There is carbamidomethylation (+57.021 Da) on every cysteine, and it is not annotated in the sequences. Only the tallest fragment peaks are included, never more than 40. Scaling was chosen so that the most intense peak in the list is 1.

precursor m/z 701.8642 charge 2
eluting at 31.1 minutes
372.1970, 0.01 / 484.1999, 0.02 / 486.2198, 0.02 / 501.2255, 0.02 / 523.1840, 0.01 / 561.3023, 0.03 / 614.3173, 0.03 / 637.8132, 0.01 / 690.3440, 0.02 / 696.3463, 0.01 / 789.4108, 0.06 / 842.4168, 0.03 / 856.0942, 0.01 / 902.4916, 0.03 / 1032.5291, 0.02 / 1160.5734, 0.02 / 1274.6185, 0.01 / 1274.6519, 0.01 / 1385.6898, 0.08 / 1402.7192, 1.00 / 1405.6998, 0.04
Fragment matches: 561.3023 (y5), 690.3440 (y6), 789.4108 (y7), 902.4916 (y8), 1160.5734 (y10), 1274.6185 (y11), 637.8132 (y11(2+)), 501.2255 (b4), 614.3173 (b5), 842.4168 (b7), 484.1999 (b4-NH3), 696.3463 (b6-NH3), 1402.7192 (p)
Possible identities:
- KNEEIVESLGER - 0.99
Calculated mass: 1401.7100 Da
Precursor error: +2.8 ppm
Matched intensity: 87%
Protein: DNA-directed RNA polymerase subunit beta' (rpoC, A5FIJ4)
Residues: 842-853
Protein's organism: Flavobacterium johnsoniae
Precursor neutral mass: 1401.714 Da
Residues whose order the peaks leave open: S8-R12

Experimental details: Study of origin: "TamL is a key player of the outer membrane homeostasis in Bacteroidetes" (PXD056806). The sample derives from Flavobacterium johnsoniae. Sample details: medium: CYE medium. Peptides were generated by digestion with trypsin. What were the spectra measured on? timsTOF Pro.